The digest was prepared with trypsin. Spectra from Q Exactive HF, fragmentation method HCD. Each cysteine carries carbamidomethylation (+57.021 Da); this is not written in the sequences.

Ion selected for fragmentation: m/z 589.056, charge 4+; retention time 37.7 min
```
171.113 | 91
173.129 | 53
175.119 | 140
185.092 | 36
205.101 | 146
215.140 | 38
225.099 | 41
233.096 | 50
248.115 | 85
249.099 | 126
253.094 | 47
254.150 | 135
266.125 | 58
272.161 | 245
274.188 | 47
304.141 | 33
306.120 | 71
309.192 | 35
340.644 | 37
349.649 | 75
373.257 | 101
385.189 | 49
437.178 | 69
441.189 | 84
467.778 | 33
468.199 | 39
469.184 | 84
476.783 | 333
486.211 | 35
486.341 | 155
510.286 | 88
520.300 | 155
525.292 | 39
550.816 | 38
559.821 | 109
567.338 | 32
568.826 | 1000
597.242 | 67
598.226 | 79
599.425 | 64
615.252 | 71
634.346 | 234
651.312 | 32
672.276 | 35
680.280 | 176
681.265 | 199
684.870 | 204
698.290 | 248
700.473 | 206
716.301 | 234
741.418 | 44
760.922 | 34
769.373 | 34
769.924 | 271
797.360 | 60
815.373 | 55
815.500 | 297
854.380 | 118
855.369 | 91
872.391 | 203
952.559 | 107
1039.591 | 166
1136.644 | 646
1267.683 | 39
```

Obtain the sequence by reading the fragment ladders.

A neutral mass of 2352.195 Da follows from the precursor at m/z 589.056 with charge 4+.

The y ions, taken from the C-terminus, build up from water plus a proton (19.018):
y1 175.119: +156.101 = R
y2 274.188: +99.069 = V
y3 373.257: +99.069 = V
y4 486.341: +113.084 = L/I
y5 599.425: +113.084 = L/I
y6 700.473: +101.048 = T
y7 815.500: +115.027 = D
y8 952.559: +137.059 = H
y9 1039.591: +87.032 = S
y10 1136.644: +97.053 = P
y11 1267.683: +131.039 = M
Final y -> MH+: 1085.52 = an open gap

b series, N-terminal end first, starting from the mass of a proton (1.007):
b2 266.125: +265.118 = possibly H + Q (order not shown)
b4 486.211: +220.086 = possibly G + Y (order not shown)
b5 615.252: +129.041 = E
b6 716.301: +101.049 = T
b7 815.373: +99.072 = V
b8 872.391: +57.018 = G

Across the two ladders, b 872.391 to the complement of y 1267.683: 214.14 = possibly L/I + T (order not shown)

The steps fix (265.118 Da)(220.086 Da)ETVG(214.14 Da)MPSHDTLLVVR, where a mass stands for residues that they leave open. L is written for L/I.

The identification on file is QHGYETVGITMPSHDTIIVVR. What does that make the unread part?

Gap 265.118 -> QH (265.117)
Gap 220.086 -> GY (220.085)
Gap 214.14 -> IT (214.132)
Calculated mass 2352.190 Da; observed 2352.195 Da.

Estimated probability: 99%
Peak identities: 175.119 (y1); 274.188 (y2); 373.257 (y3); 486.341 (y4); 599.425 (y5); 700.473 (y6); 815.500 (y7); 952.559 (y8); 476.783 (y8++); 1039.591 (y9); 520.300 (y9++); 1136.644 (y10); 568.826 (y10++); 1267.683 (y11); 634.346 (y11++); 684.870 (y12++); 741.418 (y13++); 769.924 (y14++); 266.125 (b2); 486.211 (b4); 615.252 (b5); 716.301 (b6); 815.373 (b7); 872.391 (b8); 467.778 (y8-H2O++); 559.821 (y10-H2O++); 760.922 (y14-H2O++); 248.115 (b2-H2O); 249.099 (b2-NH3); 306.120 (b3-NH3); 468.199 (b4-H2O); 469.184 (b4-NH3); 597.242 (b5-H2O); 598.226 (b5-NH3); 698.290 (b6-H2O); 349.649 (b6-H2O++); 797.360 (b7-H2O); 854.380 (b8-H2O); 855.369 (b8-NH3); 171.113 (internal-GI); 185.092 (internal-PS); 205.101 (internal-TM-CO); 215.140 (internal-IT); 225.099 (internal-SH); 233.096 (internal-TM); 253.094 (internal-HD); 254.150 (internal-GIT-H2O); 272.161 (internal-GIT); 437.178 (internal-PSHD); 651.312 (internal-PSHDTI)